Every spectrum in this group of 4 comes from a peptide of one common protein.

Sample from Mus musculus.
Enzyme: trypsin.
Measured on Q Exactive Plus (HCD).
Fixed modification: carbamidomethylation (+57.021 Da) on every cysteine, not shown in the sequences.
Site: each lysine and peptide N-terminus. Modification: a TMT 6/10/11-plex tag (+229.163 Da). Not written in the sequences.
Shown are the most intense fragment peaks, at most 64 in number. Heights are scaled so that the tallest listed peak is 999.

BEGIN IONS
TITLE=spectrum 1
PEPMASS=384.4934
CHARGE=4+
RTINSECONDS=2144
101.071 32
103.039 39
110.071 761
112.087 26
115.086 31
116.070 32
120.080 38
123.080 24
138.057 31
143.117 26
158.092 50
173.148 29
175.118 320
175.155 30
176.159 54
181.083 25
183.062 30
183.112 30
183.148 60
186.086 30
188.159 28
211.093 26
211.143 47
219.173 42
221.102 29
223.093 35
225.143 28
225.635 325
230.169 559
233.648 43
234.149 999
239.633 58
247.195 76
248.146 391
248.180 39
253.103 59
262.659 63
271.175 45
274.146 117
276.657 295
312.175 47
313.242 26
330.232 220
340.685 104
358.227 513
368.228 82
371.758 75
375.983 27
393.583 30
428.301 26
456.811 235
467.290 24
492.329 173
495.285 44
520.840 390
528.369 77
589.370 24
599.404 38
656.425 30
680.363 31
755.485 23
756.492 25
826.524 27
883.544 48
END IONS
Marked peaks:
y1 175.118
y4^2 371.758
y5^2 428.301
y6^2 456.811
y7^2 492.329
y8^2 520.840
y9^2 589.370
b1 358.227
b2 495.285
b2^2 248.146
b3^2 276.657
b4^2 312.175
b5 680.363
b5^2 340.685
y1-NH3 158.092
y2-NH3 271.175
y3-NH3 368.228
b2-NH3^2 239.633
a1 330.232
a2 467.290
internal PL-CO 183.148
internal GAG 186.086
internal PL 211.143
internal GLK 528.369
internal AGLK 599.404
immonium Q 101.071
immonium H 110.071
immonium R-NH3 112.087
whole tag 230.169
Candidate: QHGAGLKPLR - confident

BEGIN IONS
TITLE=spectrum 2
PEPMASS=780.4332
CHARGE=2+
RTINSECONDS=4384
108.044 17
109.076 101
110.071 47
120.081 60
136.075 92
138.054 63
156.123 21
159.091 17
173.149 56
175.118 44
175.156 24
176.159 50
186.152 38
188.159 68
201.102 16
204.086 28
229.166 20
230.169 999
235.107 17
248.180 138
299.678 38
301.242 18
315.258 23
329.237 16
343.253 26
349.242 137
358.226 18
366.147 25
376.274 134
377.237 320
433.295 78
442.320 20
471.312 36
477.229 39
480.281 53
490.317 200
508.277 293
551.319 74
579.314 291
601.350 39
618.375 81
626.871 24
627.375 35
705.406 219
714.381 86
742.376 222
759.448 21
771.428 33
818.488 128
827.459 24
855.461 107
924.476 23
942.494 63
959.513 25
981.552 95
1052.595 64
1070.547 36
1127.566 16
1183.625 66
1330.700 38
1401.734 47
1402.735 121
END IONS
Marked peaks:
y1 376.274
y2 433.295
y3 490.317
y4 618.375
y5 705.406
y6 818.488
y7 981.552
y8 1052.595
y9 1183.625
b1 377.237
b2 508.277
b3 579.314
b4 742.376
b5 855.461
b6 942.494
b7 1070.547
b8 1127.566
y4-NH3 601.350
b6-H2O 924.476
a1 349.242
a2 480.281
a3 551.319
a4 714.381
p-H2O^2 771.428
internal AY 235.107
internal MAY 366.147
immonium F 120.081
immonium Y 136.075
whole tag 230.169
Candidate: FMAYLSQGGK - confident

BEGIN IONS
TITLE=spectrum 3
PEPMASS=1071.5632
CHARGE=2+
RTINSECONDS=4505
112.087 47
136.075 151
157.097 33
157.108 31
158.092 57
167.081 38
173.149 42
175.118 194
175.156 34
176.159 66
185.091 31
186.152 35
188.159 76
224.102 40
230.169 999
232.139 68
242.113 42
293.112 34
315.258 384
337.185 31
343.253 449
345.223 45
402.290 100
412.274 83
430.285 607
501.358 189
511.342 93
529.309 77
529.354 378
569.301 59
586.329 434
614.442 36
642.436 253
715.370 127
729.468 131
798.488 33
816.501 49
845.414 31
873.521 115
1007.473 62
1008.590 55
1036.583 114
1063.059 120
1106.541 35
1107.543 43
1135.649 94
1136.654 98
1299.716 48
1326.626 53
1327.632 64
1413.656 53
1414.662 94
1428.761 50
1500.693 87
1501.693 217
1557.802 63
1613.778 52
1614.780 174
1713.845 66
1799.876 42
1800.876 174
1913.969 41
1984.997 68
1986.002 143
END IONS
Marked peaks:
y1 175.118
y2 232.139
y3 345.223
y5 529.309
y6 586.329
y7 715.370
y9 1007.473
y10 1106.541
y12 1326.626
y13 1413.656
y14 1500.693
y15 1613.778
y17 1799.876
b1 343.253
b2 430.285
b3 529.354
b4 642.436
b5 729.468
b6 816.501
b7 873.521
b8 1036.583
b9 1135.649
y1-H2O 157.108
y1-NH3 158.092
y6-NH3 569.301
b2-H2O 412.274
b3-H2O 511.342
b6-H2O 798.488
a1 315.258
a2 402.290
a3 501.358
a4 614.442
a8 1008.590
p-NH3^2 1063.059
internal PS-CO 157.097
internal PS-H2O 167.081
internal PS 185.091
internal GPS-H2O 224.102
internal GPS 242.113
internal YE 293.112
immonium R-NH3 112.087
immonium Y 136.075
whole tag 230.169
y10+i 1107.543
b9+i 1136.654
y12+i 1327.632
Candidate: LSVLSSGYVYEEGPSLGR - confident

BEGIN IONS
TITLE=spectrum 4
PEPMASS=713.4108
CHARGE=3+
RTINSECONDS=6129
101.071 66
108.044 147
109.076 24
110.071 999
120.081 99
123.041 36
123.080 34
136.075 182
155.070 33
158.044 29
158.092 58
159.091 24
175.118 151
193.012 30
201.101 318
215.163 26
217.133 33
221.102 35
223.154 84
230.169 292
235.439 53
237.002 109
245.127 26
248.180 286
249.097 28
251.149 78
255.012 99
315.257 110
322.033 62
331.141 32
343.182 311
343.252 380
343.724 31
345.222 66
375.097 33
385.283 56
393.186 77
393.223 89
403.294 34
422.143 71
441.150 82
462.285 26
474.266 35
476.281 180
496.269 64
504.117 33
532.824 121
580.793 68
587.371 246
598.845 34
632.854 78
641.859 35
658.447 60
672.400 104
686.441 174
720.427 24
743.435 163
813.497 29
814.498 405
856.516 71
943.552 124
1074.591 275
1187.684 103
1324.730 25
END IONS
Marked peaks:
y1 175.118
y3 345.222
y4 474.266
y6 672.400
y7 743.435
y8 856.516
y9 943.552
y10 1074.591
y11 1187.684
y12 1324.730
b1 343.252
b3 587.371
b4 686.441
b5 814.498
b6^2 476.281
b7^2 532.824
b9^2 641.859
y1-NH3 158.092
b9-H2O^2 632.854
a1 315.257
a4 658.447
internal PF-CO 217.133
internal HL-CO 223.154
internal PF 245.127
internal HL 251.149
immonium Q 101.071
immonium H 110.071
immonium F 120.081
whole tag 230.169
Candidate: IPFVQHLMSLAVVEAVR - confident

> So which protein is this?
Biotin--protein ligase (Hlcs, Q920N2).

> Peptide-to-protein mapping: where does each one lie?
FMAYLSQGGK (232-241), LSVLSSGYVYEEGPSLGR (281-298), IPFVQHLMSLAVVEAVR (534-550), QHGAGLKPLR (619-628).

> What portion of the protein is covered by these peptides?
Sequence coverage: 55/722 residues, 8%.